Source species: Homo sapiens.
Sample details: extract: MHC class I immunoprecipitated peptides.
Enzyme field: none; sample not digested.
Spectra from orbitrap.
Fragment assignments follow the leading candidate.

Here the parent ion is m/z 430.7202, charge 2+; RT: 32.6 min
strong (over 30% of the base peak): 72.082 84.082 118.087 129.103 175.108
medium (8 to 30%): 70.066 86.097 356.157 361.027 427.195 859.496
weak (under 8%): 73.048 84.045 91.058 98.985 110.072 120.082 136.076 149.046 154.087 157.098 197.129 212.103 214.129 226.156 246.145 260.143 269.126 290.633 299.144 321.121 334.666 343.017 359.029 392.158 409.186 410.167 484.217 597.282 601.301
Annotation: Imm-P (70.066), Imm-V (72.082), Imm-K-17 (84.082), y1 (118.087), y2-18 (157.098), y2 (175.108), y3 (246.145), b2 (260.143), PNG internal (269.126), b6-18^2 (299.144), b7-18^2 (334.666), PNGS internal (356.157), PNGSA internal (427.195), PNGSAG internal (484.217), b6-18 (597.282), y7 (601.301)
Best match: KMPNGSAGV (0.99)
Mass error: +4.2 ppm; Share of listed intensity explained: 50%; Backbone bonds with an ion: 4 of 8; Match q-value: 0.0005; Order not shown by the fragments: K1-M2, P3-S6